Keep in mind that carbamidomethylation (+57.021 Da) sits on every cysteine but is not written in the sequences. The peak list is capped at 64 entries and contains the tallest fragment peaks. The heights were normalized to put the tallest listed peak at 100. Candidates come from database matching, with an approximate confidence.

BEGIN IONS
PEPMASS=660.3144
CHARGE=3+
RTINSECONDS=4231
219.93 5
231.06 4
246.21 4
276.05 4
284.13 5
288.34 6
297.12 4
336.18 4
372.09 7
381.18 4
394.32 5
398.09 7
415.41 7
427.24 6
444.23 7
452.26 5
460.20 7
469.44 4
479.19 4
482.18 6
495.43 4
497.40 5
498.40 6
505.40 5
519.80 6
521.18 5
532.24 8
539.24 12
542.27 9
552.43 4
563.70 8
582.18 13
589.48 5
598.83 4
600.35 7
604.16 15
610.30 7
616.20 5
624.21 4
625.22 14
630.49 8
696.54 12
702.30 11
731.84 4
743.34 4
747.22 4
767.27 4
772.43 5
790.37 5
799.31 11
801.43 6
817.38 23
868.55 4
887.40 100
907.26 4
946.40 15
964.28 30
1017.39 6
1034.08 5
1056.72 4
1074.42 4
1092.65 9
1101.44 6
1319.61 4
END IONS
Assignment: DYHTGQDFKPADVGATEK, probability 0.99
Modified residues: none
Molecular formula: C86H127N23O31
Monoisotopic mass: 1977.9068 Da
Precursor mass error: +7.3 ppm
Bond coverage: 8 of 17
Protein: Scd6-like Sm domain containing protein, putative (LDBPK_250550, A0A3Q8IGG5)
Residues: 189-206
Organism: Leishmania donovani
Order not shown by the fragments: D1-T4, G5-Q6, A11-D12, V13-T16, E17-K18
Annotated peaks:
- 276.05: y2
- 398.09: b3-H2O
- 444.23: y9++
- 582.18: y11++
- 604.16: y6
- 630.49: y12-H2O++ or b11++
- 702.30: b6
- 731.84: y14++
- 772.43: y8-H2O
- 790.37: y8
- 799.31: b7-H2O
- 817.38: b7
- 887.40: y9
- 946.40: b8-H2O
- 964.28: b8
- 1074.42: b9-H2O
- 1092.65: b9

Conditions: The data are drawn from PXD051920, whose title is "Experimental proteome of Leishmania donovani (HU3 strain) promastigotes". This one is from Leishmania donovani. Sample conditions: strain: HU3; material: promastigote cells; time: mid-logarithmic growth phase; medium: RPMI with 10% fetal bovine serum and hemin. The digesting enzyme was trypsin. Instrument of acquisition: LTQ Orbitrap Velos. Fragment m/z values are accurate only to about 0.5.